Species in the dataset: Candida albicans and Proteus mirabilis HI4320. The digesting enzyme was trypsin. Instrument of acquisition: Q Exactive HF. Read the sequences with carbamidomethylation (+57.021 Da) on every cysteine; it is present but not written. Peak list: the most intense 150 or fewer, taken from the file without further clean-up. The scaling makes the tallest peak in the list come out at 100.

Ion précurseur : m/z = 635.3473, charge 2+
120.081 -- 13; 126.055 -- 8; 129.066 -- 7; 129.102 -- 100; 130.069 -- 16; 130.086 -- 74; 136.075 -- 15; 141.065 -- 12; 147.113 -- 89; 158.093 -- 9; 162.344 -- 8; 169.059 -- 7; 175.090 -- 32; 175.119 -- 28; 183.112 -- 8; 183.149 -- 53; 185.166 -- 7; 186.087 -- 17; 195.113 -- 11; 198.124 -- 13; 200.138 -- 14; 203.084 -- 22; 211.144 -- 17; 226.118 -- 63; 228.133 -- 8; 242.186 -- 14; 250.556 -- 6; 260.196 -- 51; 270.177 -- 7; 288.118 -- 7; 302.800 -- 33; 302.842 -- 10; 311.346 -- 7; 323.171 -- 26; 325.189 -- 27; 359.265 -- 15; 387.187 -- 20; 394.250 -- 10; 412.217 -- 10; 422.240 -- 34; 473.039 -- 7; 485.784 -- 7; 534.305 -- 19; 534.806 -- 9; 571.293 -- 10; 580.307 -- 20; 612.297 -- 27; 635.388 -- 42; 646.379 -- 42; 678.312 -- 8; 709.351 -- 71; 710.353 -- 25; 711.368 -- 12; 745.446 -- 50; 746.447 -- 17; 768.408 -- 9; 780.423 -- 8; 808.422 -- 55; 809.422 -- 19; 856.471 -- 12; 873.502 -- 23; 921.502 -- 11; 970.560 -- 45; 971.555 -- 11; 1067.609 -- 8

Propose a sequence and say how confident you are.
1. MAPPQVSAEVLK 99%

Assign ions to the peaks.
129.102 y_1-H2O, 130.086 y_1-NH3, 147.113 y_1, 175.090 a_2, 203.084 b_2, 242.186 y_2-H2O, 260.196 y_2, 288.118 internal SAE, 323.171 internal PPQ, 325.189 internal PQV, 359.265 y_3, 387.187 internal VSAE, 412.217 internal PQVS, 422.240 internal PPQV, 485.784 y_9++, 534.305 y_10++, 534.806 y_10++ 13C, 580.307 internal PPQVSA, 612.297 internal PQVSAE, 646.379 y_6, 745.446 y_7, 746.447 y_7 13C, 856.471 y_8-NH3, 873.502 y_8, 970.560 y_9, 971.555 y_9 13C, 1067.609 y_10

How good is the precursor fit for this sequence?
With a calculated m/z of 635.3472, the error comes to +0.1 ppm.

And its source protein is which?
Chaperone protein DnaK (dnaK, B4F2V5, Proteus mirabilis), residues 110 to 121.

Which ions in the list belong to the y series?
y1, y2, y3, y6, y7, y8, y9 and y10.